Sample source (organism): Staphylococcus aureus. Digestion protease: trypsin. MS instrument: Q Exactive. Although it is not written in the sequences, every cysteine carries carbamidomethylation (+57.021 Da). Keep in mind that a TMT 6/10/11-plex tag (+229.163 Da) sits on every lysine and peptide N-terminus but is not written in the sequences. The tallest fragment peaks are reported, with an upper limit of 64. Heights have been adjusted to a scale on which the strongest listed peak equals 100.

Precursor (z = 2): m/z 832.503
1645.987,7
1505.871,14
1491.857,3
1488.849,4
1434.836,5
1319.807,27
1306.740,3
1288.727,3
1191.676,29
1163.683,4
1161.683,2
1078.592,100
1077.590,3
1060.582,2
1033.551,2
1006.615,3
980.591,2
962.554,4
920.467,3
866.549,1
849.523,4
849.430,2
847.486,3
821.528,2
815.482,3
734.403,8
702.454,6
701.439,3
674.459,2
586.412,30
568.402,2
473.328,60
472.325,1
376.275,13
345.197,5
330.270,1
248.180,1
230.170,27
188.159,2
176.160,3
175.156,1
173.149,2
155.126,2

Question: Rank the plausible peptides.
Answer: DKFNDIPK
Est. probability: 99%
Also possible: none found

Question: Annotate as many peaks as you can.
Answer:
376.275 y(1)
473.328 y(2)
586.412 y(3)
701.439 y(4)
815.482 y(5)
962.554 y(6)
1319.807 y(7)
345.197 b(1)
702.454 b(2)
849.523 b(3)
1078.592 b(5)
1191.676 b(6)
1288.727 b(7)
568.402 y(3)-H2O
1060.582 b(5)-H2O
674.459 a(2)
821.528 a(3)
1163.683 a(6)
734.403 int KFND
230.170 cleaved tag

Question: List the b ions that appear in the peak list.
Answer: b1, b2, b3, b5, b6 and b7.

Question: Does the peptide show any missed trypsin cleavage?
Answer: 1 in total, after K2.